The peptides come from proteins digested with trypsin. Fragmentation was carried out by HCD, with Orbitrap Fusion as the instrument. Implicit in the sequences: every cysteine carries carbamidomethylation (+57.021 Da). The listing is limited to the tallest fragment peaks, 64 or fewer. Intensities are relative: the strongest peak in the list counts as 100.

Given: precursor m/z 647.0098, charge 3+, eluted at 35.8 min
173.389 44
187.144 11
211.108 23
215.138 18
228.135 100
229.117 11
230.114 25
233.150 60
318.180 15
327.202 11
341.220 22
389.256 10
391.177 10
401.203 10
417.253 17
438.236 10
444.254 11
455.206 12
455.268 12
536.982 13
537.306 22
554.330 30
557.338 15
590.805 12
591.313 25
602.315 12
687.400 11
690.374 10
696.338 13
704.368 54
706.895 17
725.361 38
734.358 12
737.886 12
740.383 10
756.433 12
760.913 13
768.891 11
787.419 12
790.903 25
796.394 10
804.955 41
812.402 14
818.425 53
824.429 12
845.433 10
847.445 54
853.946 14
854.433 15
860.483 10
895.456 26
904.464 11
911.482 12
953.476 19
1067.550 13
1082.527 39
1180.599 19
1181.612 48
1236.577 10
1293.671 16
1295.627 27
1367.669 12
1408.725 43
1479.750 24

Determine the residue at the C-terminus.
Leucine or isoleucine (L/I)

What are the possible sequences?
VQLNVEEVRNPELDATL
Match confidence: near certain, 99%

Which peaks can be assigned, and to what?
211.108 (b2-NH3) | 215.138 (y2-H2O) | 228.135 (b2) | 229.117 (VE internal) | 233.150 (y2) | 327.202 (LNV internal) | 341.220 (b3) | 401.203 (y4-H2O) | 438.236 (b4-NH3) | 455.268 (b4) | 537.306 (b5-NH3) | 554.330 (b5) | 591.313 (b10 2+) | 704.368 (b12 2+) | 734.358 (y13-NH3 2+) | 740.383 (y7-H2O) | 760.913 (b13 2+) | 790.903 (y14-H2O 2+) | 812.402 (b7) | 818.425 (b14 2+) | 845.433 (b15-NH3 2+) | 847.445 (y15-H2O 2+) | 853.946 (b15 2+) | 854.433 (y8-H2O) | 895.456 (b16-H2O 2+) | 904.464 (b16 2+) | 911.482 (b8) | 1181.612 (b10) | 1367.669 (y12-H2O)

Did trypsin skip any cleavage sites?
Count: 1. Location: after R9.

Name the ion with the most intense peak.
Peak m/z 228.135 -> b2: the first 2 residues (VQ), charge 1+.

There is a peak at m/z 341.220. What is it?
m/z 341.220 is identified as b3, representing the first 3 residues (VQL), charge 1+.